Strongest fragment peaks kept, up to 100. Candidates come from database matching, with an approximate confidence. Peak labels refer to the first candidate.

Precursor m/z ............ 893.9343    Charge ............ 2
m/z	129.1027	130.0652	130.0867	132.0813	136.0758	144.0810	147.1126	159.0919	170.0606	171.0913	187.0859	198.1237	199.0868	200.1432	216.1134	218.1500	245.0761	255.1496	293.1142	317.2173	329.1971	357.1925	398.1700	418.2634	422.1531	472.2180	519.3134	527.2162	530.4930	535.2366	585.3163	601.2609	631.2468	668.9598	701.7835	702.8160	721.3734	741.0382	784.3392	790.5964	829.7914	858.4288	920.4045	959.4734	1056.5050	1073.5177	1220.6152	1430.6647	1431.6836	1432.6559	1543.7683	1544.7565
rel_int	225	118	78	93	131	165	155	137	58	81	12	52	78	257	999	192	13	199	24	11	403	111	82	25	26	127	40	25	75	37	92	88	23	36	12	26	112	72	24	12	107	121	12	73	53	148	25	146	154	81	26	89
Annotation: {"y1": 147.1126, "y2": 218.1500, "y3": 317.2173, "y4": 418.2634, "y5": 519.3134, "y7": 721.3734, "y8": 858.4288, "y9": 959.4734, "y10": 1073.5177, "y13": 1430.6647, "y14": 1543.7683, "b2": 357.1925, "b3": 472.2180, "b4": 601.2609, "y1-H2O": 129.1027, "y1-NH3": 130.0867, "y10-NH3": 1056.5050, "a1": 216.1134, "a2": 329.1971, "int. DE": 245.0761, "immonium W": 159.0919}
Possible sequences:
#1 (+57.02)-WLDELNTHSDTTVAK 0.85
#2 none of these 0.15
Modifications: carbamidomethylation on the N-terminus
Calculated monoisotopic mass: 1785.8533 Da
Mass error: +0.4 ppm
Cleavages seen: 13 of 14
Measured neutral mass: 1785.854 Da
Stretches of unproven order: S9-D10

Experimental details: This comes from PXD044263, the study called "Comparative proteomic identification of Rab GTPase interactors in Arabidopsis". Material from Arabidopsis thaliana was analysed. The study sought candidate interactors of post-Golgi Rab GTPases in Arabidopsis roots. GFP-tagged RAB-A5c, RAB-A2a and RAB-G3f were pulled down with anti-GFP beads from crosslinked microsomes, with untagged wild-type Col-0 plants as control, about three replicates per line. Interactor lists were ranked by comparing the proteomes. Recorded for this sample: strain: Col-0; material: roots; treatment: naphthyl acetic acid; dose: 5 µM; time: 3 days after treatment (17 days growth); medium: 0.3x Murashige and Skoog, 1% sucrose, liquid; extract: anti-GFP co-immunoprecipitation of crosslinked microsomes. The protease used was trypsin. Note that the instrument was Q Exactive.